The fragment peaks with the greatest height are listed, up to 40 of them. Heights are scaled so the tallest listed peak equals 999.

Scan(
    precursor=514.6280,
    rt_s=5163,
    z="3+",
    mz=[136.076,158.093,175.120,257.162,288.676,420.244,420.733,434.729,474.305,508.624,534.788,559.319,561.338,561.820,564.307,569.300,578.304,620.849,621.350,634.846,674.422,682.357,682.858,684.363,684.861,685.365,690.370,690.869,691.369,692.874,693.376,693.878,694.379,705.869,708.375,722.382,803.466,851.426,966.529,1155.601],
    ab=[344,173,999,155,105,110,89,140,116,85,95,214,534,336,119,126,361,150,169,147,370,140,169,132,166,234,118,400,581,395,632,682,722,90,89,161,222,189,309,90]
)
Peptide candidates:
- [TMTpro]-DRYEISSLVR, 0.99
Mods: a TMTpro tag on the N-terminus; Chemical formula: C61[13C]7H113N17[15N]2O21; Mass error: +5.7 ppm; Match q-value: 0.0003; From protein: Aggrecan core protein (Acan, Q61282); Position in protein: 2066-2075; Observed mass: 1540.862 Da; Stretches of unproven order: none
Assigned peaks:
- imm Y, 136.08
- y1-NH3, 158.09
- y1, 175.12
- y2-NH3, 257.16
- b2²⁺, 288.68
- b1, 420.24
- b4²⁺, 434.73
- y4, 474.31
- precursor-H2O³⁺, 508.62
- b6²⁺, 534.79
- b2-NH3, 559.32
- y5, 561.34
- y9²⁺, 561.82
- b7-H2O²⁺, 569.30
- b7²⁺, 578.30
- b8²⁺, 634.85
- y6, 674.42
- b3-NH3, 722.38
- y7, 803.47
- b4-NH3, 851.43
- y8, 966.53
- b7, 1155.60

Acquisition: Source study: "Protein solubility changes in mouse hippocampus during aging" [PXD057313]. Species: Mus musculus. Protease for the digest: trypsin. Spectra were recorded on Orbitrap Exploris 480 using HCD fragmentation.